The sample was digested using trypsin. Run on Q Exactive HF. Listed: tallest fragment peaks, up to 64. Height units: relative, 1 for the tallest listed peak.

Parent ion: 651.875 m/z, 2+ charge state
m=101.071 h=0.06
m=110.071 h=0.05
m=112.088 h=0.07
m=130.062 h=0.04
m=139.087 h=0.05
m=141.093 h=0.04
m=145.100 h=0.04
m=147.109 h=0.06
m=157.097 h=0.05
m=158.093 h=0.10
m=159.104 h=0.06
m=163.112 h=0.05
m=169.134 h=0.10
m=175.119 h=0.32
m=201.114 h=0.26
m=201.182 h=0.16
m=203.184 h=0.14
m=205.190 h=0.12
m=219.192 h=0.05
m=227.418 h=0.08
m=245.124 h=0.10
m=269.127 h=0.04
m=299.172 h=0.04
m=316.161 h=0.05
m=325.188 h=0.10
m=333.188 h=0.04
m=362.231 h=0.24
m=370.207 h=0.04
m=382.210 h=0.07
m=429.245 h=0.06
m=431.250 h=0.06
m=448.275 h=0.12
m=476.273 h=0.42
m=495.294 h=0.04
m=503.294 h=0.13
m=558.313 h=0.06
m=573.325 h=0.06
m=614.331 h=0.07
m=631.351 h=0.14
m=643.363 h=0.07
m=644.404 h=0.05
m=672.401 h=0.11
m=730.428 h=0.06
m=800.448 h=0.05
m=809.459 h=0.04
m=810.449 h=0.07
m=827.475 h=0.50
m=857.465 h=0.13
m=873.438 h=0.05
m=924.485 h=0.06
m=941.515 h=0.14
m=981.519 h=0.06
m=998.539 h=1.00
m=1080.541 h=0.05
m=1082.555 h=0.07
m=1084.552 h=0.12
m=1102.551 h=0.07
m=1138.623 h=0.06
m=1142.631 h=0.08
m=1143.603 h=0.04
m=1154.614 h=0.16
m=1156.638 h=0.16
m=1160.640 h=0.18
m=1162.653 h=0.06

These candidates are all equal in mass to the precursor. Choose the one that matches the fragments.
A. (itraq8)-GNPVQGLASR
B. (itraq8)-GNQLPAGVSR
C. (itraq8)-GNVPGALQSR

Answer: A

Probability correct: 99%
Matched peaks:
m/z 101.071: Q immonium
m/z 112.088: R-NH3 immonium
m/z 158.093: y(1)-NH3
m/z 175.119: y(1)
m/z 245.124: y(2)-NH3
m/z 299.172: internal-QGL
m/z 316.161: y(3)-NH3
m/z 325.188: internal-PVQ
m/z 333.188: y(3)
m/z 362.231: b(1)
m/z 370.207: internal-QGLA
m/z 382.210: internal-PVQG
m/z 429.245: y(4)-NH3
m/z 448.275: a(2)
m/z 476.273: b(2)
m/z 495.294: internal-PVQGL
m/z 503.294: y(5)
m/z 573.325: b(3)
m/z 614.331: y(6)-NH3
m/z 631.351: y(6)
m/z 643.363: p-NH3++
m/z 644.404: a(4)
m/z 672.401: b(4)
m/z 730.428: y(7)
m/z 800.448: b(5)
m/z 809.459: y(8)-H2O
m/z 810.449: y(8)-NH3
m/z 827.475: y(8)
m/z 857.465: b(6)
m/z 924.485: y(9)-NH3
m/z 941.515: y(9)